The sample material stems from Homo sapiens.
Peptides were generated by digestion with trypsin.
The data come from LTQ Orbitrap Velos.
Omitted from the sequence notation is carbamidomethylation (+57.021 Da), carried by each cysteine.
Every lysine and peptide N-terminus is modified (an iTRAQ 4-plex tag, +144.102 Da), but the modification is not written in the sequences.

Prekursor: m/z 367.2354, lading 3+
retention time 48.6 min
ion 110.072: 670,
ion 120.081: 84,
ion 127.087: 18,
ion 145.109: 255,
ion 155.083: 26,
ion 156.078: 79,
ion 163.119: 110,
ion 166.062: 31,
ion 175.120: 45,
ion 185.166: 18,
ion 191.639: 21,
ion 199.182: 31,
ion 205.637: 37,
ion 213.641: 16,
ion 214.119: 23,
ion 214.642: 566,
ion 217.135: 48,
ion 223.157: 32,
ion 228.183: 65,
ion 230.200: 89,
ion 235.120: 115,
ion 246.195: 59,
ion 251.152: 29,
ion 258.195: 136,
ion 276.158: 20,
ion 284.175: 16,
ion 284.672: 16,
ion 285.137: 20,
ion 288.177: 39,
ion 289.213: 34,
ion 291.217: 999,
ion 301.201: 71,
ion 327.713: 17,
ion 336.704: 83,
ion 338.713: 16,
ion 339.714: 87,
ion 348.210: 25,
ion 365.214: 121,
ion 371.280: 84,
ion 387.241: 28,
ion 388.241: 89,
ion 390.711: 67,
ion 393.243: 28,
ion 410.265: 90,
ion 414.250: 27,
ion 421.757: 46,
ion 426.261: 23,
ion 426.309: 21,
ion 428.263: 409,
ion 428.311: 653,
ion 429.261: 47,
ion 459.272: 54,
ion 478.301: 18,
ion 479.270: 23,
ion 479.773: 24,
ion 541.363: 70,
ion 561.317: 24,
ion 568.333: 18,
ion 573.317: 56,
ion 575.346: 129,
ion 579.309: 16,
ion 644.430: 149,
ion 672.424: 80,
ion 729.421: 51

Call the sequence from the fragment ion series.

In neutral form, the 3+ precursor at m/z 367.2354 has a mass of 1098.684 Da.

From the C-terminus, the y series, with water plus one proton (19.018) as its origin:
y1 291.217: +272.199 = K(+144.10)
y3 575.346: +284.129 = a gap that could be F + H
y5 729.421: +154.075 = a gap that could be G + P
Beyond the last y ion, up to the whole peptide (MH+): 370.27 = tentatively L/I + L/I, after taking off the terminal +144.10

Reading the b ions from the N-terminus, with a proton (1.007) as the start:
b1 258.195: +257.188 = L/I with the terminal +144.10
b2 371.280: +113.085 = L/I
b(n) 672.424: +301.144 = an unassigned stretch
From the end of the b ladder to the whole peptide (MH+, less water): 409.26 = a gap that could be H + K(+144.10)

Across the two ladders, b 672.424 to the complement of y 575.346: 147.07 = F
Across the two ladders, b 672.424 to the complement of y 291.217: 137.06 = H

These steps get as far as LL(154.075 Da)FHK, leaving the gaps open. I and L are not distinguished.

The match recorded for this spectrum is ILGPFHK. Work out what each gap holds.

- GP: calculated 154.074, observed 154.075
Calculated mass 1098.679 Da; observed 1098.684 Da.

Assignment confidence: very high, 99%
What each peak is:
- y1, 291.217
- immonium H, 110.072
- y2(2+), 214.642
- intact tag, 145.109
- a5, 644.430
- b1, 258.195
- y3, 575.346
- y5(2+), 365.214
- y2-H2O, 410.265
- a1, 230.200
- immonium F, 120.081
- b2, 371.280
- y4(2+), 336.704
- b5, 672.424
- y5, 729.421
- y6(2+), 421.757
- y3(2+), 288.177
- GP internal, 155.083
- FH internal, 285.137
- GP-CO internal, 127.087